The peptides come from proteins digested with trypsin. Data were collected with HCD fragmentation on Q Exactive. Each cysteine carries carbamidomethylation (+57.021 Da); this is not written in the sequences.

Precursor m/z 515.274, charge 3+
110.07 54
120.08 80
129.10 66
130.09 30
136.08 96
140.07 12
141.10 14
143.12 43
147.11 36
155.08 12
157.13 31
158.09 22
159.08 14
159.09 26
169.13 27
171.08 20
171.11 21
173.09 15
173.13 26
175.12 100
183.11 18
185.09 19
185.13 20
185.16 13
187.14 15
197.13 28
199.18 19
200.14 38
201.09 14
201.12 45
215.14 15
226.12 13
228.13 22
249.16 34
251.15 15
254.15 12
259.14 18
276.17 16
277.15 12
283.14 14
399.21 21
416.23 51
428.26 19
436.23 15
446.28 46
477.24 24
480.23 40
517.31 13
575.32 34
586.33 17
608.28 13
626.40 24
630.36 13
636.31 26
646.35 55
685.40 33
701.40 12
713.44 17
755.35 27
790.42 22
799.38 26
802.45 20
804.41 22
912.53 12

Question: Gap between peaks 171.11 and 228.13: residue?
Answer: The observed gap, 57.02, agrees with the residue mass of glycine (G), 57.02.

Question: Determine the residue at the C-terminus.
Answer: The residue is arginine (R).

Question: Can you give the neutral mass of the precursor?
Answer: 1542.800 Da, the result of (m/z minus 1.00728) times 3.

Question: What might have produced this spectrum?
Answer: IGGHAAEYVAEGLTR (secure)

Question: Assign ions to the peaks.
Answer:
175.12 → y1
276.17 → y2
446.28 → y4
575.32 → y5
646.35 → y6
171.11 → b2
228.13 → b3
436.23 → b5
636.31 → b7
799.38 → b8
158.09 → y1-NH3
259.14 → y2-NH3
428.26 → y4-H2O
143.12 → a2
200.14 → a3
110.07 → imm(H)
136.08 → imm(Y)